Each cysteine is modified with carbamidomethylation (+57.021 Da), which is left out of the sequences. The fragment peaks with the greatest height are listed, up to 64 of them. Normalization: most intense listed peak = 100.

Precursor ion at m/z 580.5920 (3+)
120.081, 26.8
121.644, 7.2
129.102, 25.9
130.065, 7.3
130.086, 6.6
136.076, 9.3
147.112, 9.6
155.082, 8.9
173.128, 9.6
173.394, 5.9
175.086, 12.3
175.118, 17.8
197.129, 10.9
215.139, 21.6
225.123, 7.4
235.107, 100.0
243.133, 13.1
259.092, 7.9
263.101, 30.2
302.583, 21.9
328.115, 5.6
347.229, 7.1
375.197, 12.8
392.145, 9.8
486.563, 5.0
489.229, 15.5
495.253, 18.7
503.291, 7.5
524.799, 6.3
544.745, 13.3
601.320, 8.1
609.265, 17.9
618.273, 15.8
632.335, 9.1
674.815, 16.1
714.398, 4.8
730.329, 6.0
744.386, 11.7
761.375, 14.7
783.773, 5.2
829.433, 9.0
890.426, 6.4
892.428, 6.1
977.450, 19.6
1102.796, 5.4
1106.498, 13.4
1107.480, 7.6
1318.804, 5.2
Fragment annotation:
120.081	immonium F
175.118	y1
215.139	int EL-CO
225.123	int EL-H2O
235.107	a2
243.133	int EL
259.092	int EE
263.101	b2
375.197	y3
392.145	b3
489.229	y8^2
503.291	y4
544.745	y9-H2O^2
609.265	y10-H2O^2
618.273	y10^2
632.335	y5
674.815	y11^2
730.329	y12-H2O^2
761.375	y6
890.426	y7
977.450	y8
1106.498	y9
Peptide call: DFELEESEEEKAER
Conf.: 0.99
Modifications: none | Error: +0.5 ppm | Matched intensity: 63% | Backbone bonds with an ion: 11 of 13 | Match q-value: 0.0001 | Protein match: Histidine kinase/HSP90-like ATPase domain-containing protein (ASPBRDRAFT_131464, A0A1L9UCE4) | Protein positions: 521-534 | Protein's organism: Aspergillus brasiliensis | Stretches of unproven order: D1-F2, A12-E13

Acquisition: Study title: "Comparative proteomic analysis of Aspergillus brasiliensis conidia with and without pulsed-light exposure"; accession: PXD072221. The sample material stems from Aspergillus brasiliensis CBS 101740. Conditions of this sample: strain: CBS 101740; material: conidia; treatment: untreated control; dose: 0 J/cm2. The protein sample was treated with trypsin for digestion. Measurements were performed with Q Exactive HF as the instrument.